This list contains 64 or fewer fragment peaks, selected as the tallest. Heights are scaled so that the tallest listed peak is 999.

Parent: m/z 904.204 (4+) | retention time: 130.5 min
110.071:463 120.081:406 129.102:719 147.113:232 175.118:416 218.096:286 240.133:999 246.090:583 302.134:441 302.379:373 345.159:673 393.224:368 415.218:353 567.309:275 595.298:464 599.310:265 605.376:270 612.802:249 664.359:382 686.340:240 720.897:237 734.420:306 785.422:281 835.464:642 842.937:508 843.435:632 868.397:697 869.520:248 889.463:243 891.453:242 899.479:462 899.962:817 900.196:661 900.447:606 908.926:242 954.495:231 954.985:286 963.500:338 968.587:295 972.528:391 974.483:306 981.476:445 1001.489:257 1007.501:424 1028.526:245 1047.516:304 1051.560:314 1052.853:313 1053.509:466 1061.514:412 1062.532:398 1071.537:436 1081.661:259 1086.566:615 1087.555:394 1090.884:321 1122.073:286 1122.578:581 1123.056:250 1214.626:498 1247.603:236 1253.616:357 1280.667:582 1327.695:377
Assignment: AC[Propionamide]VIHGTDLKDFTSEQIDEILQNHTEIVFAR, 0.75
Neutral mass: 3612.787 Da
Identified fragments: 175.118: y1+, 393.224: y3+, 605.376: y5+, 734.420: y6+, 835.464: y7+, 972.528: y8+, 1086.566: y9+, 1214.626: y10+, 1327.695: y11+, 664.359: y11++, 720.897: y12++, 785.422: y13++, 842.937: y14++, 899.479: y15++, 963.500: y16++, 1071.537: y18++, 1122.073: y19++, 954.495: y24+++, 1052.853: y27+++, 246.090: b2+, 345.159: b3+, 595.298: b5+, 868.397: b8+, 981.476: b9+, 612.802: b11++, 686.340: b12++, 908.926: b16++, 599.310: y10-NH3++, 954.985: y16-NH3++, 1062.532: y18-H2O++, 218.096: a2+, 567.309: a5+, 110.071: imm(H), 120.081: imm(F), 843.435: y14++ isotope, 1087.555: y9+ isotope, 1122.578: y19++ isotope

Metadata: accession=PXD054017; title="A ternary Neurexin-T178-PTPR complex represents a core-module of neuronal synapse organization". Species in the dataset: Mus musculus and Rattus norvegicus. The sample: material: brain membrane fraction; treatment: none (input membranes); method: Q Exactive HF-X, HCD top25. Peptides were produced with trypsin as the protease. Fragmentation used: HCD.